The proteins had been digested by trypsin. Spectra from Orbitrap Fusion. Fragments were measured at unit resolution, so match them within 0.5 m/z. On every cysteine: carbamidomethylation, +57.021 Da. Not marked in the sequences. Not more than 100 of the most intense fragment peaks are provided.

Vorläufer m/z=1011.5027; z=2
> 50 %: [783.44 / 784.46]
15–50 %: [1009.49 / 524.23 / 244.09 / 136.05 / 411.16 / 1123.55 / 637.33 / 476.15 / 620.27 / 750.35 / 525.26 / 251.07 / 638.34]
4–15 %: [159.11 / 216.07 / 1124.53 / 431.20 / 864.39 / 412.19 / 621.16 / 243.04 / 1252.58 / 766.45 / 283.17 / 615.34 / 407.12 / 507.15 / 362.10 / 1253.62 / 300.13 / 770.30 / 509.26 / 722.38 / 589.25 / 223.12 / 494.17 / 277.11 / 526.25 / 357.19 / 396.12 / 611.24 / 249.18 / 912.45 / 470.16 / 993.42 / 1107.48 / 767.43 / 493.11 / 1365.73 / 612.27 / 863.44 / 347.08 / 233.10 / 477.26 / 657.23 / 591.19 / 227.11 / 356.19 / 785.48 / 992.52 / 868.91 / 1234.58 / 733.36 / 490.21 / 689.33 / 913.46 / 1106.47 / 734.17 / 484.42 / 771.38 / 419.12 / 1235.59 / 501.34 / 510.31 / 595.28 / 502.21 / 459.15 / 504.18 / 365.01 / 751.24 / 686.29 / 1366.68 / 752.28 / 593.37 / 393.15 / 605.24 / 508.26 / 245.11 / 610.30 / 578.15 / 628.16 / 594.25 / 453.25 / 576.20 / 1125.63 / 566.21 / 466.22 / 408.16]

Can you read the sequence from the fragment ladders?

A neutral mass of 2020.991 Da follows from the precursor at m/z 1011.5027 with charge 2+.

Here is the y series, read from the C-terminus and starting from water plus a proton (19.018):
y? 501.34: +482.32 = unidentified residues
y? 615.34: +114.00 = N
y? 686.29: +70.95 = A
y? 783.44: +97.15 = P
y? 912.45: +129.01 = E
y? 1009.49: +97.04 = P
y? 1123.55: +114.06 = N
y? 1252.58: +129.03 = E
y? 1365.73: +113.15 = L/I
Final y -> MH+: 656.27 = unidentified residues

b series (read from the N-terminus; start 1.007, a proton):
b2 244.09: +243.08 = tentatively D + K/Q, or E + N, or G + W, or R + S, order unknown
b3 407.12: +163.03 = Y
b4 494.17: +87.05 = S
b5 657.23: +163.06 = Y
b6 770.30: +113.07 = L/I

The steps fix (243.08 Da)YSYLENPEPAN(482.32 Da), where a mass stands for residues that they leave open. Read L as L or I.

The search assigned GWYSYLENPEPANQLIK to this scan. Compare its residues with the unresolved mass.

243.08 = GW (calculated 243.101)
482.32 = QLIK (calculated 482.322)
The whole peptide comes to 2020.989 Da, against 2020.991 measured.

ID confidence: very high
Annotation: immonium Y (136.05), immonium W (159.11), a2 (216.07), y2-17 (243.04), b2 (244.09), y3-17 (356.19), b3 (407.12), a4 (466.22), b4-18 (476.15), b4-18+i (477.26), b4 (494.17), y4 (501.34), y5 (615.34), b5 (657.23), y6 (686.29), y7-17 (766.45), y7-17+i (767.43), b6 (770.30), b6+i (771.38), y7 (783.44), y7+i (784.46), y8 (912.45), y9-17 (992.52), y9 (1009.49), y10-17 (1106.47), y10 (1123.55), y10+i (1124.53), y11-18 (1234.58), y11 (1252.58), y11+i (1253.62), y12 (1365.73), y12+i (1366.68)